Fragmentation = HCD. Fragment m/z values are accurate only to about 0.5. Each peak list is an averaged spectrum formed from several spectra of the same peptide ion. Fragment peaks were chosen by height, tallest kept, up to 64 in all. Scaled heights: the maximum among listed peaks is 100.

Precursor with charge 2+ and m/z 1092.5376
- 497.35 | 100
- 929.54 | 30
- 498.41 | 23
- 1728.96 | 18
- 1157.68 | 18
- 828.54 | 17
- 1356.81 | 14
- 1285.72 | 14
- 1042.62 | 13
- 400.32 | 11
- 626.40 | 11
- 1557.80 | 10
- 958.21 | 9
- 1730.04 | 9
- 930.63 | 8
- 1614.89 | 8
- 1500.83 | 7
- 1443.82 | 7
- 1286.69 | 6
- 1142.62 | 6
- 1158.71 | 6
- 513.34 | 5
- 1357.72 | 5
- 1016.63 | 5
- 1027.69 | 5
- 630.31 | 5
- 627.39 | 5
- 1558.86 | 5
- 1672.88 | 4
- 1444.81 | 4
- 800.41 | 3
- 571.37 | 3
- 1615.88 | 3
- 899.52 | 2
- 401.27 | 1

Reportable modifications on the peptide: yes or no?
None to report.

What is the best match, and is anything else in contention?
IGVWGGGGGSAQDITTTEPPQR
Match confidence: firm, 99%

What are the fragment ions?
y4 (497.35) | y8 (929.54) | y4 iso1 (498.41) | y18 (1728.96) | y10 (1157.68) | y7 or b10 (828.54) | y12 (1356.81) | y11 (1285.72) | y9 (1042.62) | y3 (400.32) | y5 (626.40) | y15 (1557.80) | y19++ (958.21) | y18 iso1 (1730.04) | y8 iso1 (930.63) | y16 (1614.89) | y14 (1500.83) | y13 (1443.82) | y11 iso1 (1286.69) | b13 (1142.62) | y10 iso1 (1158.71) | b5 (513.34) | y12 iso1 (1357.72) | b12 (1027.69) | b7 (627.39) | b17 (1558.86) | y13 iso1 (1444.81) | a10 (800.41) | y16 iso1 (1615.88) | b11 (899.52) | y3 iso1 (401.27)